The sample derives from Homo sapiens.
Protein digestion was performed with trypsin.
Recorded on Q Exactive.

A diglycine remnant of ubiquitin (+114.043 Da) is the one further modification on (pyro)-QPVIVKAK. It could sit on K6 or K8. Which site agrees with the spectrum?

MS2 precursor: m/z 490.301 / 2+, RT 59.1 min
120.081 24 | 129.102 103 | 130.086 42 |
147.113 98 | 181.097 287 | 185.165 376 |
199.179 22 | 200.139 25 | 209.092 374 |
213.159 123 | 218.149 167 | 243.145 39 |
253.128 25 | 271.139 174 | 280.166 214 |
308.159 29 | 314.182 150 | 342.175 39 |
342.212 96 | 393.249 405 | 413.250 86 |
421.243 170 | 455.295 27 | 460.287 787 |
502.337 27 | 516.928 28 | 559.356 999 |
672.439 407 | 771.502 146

The site turns out to be K6: (pyro)-QPVIVK(gg)AK. The evidence from y1+ at 147.113 and y2+ at 218.149 fits K6 and not K8.

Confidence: confident
Ion assignments: {"147.113": "y1+", "218.149": "y2+", "460.287": "y3+", "559.356": "y4+", "672.439": "y5+", "771.502": "y6+", "209.092": "b2+", "308.159": "b3+", "421.243": "b4+", "129.102": "y1-H2O+", "130.086": "y1-NH3+", "200.139": "y2-H2O+", "181.097": "a2+", "280.166": "a3+", "393.249": "a4+", "185.165": "int(VI-CO)", "213.159": "int(VI)", "314.182": "int(K(gg)A)", "342.212": "int(VK(gg))", "413.250": "int(VK(gg)A)", "455.295": "int(IVK(gg))"}